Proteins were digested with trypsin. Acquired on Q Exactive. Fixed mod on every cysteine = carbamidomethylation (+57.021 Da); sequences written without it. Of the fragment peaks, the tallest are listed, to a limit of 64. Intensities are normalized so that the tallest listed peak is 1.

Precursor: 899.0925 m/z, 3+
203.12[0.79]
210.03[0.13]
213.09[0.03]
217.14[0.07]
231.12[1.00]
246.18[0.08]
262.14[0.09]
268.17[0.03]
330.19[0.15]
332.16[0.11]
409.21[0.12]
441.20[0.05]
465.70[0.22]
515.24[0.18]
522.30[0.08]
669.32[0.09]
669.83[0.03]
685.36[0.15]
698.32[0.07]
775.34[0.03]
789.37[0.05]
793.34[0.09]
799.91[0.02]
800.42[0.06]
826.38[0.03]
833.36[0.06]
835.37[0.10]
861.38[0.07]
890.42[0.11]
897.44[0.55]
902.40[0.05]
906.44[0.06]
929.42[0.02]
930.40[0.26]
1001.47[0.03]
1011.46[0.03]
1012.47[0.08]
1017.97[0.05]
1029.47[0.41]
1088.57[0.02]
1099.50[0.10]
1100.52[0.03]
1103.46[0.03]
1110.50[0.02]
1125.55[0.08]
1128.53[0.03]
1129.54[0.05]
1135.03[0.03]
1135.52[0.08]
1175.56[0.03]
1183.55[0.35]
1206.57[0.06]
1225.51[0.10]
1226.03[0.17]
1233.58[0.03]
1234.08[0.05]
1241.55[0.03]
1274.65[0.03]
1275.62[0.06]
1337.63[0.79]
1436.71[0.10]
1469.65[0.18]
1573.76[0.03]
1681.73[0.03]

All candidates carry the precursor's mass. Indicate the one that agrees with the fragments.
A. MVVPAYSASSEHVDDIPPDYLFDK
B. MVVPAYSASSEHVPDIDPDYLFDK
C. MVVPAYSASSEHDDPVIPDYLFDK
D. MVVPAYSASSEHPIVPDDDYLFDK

Result: B, MVVPAYSASSEHVPDIDPDYLFDK. Count of matched b and y ions: 16 for A, 18 for B, 14 for C and 13 for D.

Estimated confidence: almost certain
Assignments: [(262.14, "y2"), (409.21, "y3"), (522.30, "y4"), (685.36, "y5"), (897.44, "y7"), (1012.47, "y8"), (1125.55, "y9"), (1337.63, "y11"), (669.32, "y11++"), (1436.71, "y12"), (1573.76, "y13"), (1017.97, "y18++"), (1099.50, "y19++"), (1135.03, "y20++"), (1183.55, "y21++"), (789.37, "y21+++"), (231.12, "b2"), (330.19, "b3"), (906.44, "b9"), (1241.55, "b12-H2O"), (203.12, "a2"), (213.09, "int PD"), (268.17, "int VPA"), (332.16, "int PAY"), (441.20, "int PDID")]